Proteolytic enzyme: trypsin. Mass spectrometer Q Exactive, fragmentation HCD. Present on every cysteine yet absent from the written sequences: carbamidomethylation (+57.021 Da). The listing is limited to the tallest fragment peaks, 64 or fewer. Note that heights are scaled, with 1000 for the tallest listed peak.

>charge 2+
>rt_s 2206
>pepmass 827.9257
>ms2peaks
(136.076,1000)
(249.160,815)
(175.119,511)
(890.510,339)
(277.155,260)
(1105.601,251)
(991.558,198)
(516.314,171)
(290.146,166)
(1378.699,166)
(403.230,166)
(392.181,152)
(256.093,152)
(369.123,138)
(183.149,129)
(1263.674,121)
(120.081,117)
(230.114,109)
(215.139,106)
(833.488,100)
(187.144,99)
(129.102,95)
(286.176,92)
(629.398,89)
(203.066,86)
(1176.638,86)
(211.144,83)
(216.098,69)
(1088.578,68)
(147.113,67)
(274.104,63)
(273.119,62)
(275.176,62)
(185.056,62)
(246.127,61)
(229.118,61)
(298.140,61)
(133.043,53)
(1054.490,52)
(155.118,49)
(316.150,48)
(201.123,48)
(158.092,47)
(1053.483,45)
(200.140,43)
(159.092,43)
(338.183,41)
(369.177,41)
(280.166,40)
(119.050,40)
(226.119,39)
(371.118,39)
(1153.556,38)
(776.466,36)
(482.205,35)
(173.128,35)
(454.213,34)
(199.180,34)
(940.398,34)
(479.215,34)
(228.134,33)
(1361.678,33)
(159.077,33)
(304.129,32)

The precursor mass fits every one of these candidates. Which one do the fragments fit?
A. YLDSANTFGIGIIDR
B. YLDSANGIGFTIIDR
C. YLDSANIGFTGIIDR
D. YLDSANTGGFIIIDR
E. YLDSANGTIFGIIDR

Chosen: D (YLDSANTGGFIIIDR). b and y ions that find a matching peak: 13 for A, 12 for B, 12 for C, 16 for D and 13 for E.

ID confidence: high
Peak assignments: immonium F at 120.08, immonium Y at 136.08, y1-NH3 at 158.09, internal SA at 159.08, y1 at 175.12, internal DS-H2O at 185.06, internal LD-CO at 201.12, internal DS at 203.07, internal NT at 216.10, internal LD at 229.12, a2 at 249.16, internal DSA-H2O at 256.09, y2-NH3 at 273.12, internal DSA at 274.10, b2 at 277.16, y2 at 290.15, internal LDS-H2O at 298.14, internal LDS at 316.15, b3 at 392.18, y3 at 403.23, b4 at 479.22, y4 at 516.31, y5 at 629.40, y6 at 776.47, y7 at 833.49, y8 at 890.51, y9 at 991.56, y10-NH3 at 1088.58, y10 at 1105.60, y11 at 1176.64, y12 at 1263.67, y13-NH3 at 1361.68, y13 at 1378.70